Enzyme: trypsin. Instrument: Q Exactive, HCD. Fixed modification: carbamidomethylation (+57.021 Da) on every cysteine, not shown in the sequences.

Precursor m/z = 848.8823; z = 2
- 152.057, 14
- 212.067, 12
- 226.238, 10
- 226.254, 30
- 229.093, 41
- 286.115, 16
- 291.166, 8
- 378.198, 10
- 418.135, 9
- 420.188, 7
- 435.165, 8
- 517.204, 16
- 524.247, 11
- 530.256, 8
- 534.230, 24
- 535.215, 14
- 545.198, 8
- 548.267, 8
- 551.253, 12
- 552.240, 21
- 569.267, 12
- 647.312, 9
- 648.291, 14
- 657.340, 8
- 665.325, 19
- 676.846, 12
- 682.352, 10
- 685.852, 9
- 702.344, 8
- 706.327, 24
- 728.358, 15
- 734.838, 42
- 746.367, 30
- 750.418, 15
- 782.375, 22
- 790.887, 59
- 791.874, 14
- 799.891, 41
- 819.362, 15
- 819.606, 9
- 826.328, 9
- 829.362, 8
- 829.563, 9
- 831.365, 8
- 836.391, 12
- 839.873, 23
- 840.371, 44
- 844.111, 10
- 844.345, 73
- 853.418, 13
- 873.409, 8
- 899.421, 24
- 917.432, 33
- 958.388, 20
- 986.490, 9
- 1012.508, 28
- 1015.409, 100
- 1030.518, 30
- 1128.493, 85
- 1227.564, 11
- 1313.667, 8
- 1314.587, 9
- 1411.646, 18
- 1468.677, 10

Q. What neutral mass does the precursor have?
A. Applying (m/z − 1.00728) × 2 yields 1695.750 Da.

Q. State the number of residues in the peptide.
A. The peptide is 17 residues long.

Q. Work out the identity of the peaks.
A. y3 +GSK (291.166); y4 +S (378.198); y5 +S(+79.97) (545.198); y8 +PTT (844.345); y9 +N (958.388); y10 +G (1015.409); y11 +L (1128.493); y12 +V (1227.564); y13 +S (1314.587); y14 +P (1411.646); y14++ (706.327); y15 +G (1468.677); y15++ (734.838); b2 +NN (229.093); b3 +G (286.115); b6 +PSV (569.267); b7 +L (682.352); b9 +GN (853.418); y6-H3PO4 (548.267); y8-H3PO4 (746.367); y8-H2O (826.328); y10-H3PO4 (917.432); y11-H3PO4 (1030.518); y14-H3PO4 (1313.667); y14-H3PO4++ (657.340); y15-H3PO4++ (685.852); b2-NH3 (212.067); b6-H2O (551.253); b6-NH3 (552.240); b7-NH3 (665.325); b9-NH3 (836.391); precursor-H3PO4++ (799.891); precursor-H2O++ (839.873); precursor-NH3++ (840.371)

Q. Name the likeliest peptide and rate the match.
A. NNGPSVLGNPTTS(+79.97)SGSK (very likely, 85%) / NNGPSVLGNPTTSS(+79.97)GSK (long shot, 5%)

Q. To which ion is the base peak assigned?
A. Assignment for m/z 1015.409: y10, i.e. the last 10 residues (GNPTTSSGSK), charge 1+.

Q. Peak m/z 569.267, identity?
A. The ion at m/z 569.267 is b6, corresponding to the first 6 residues (NNGPSV), charge 1+.

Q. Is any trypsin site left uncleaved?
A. The peptide contains none.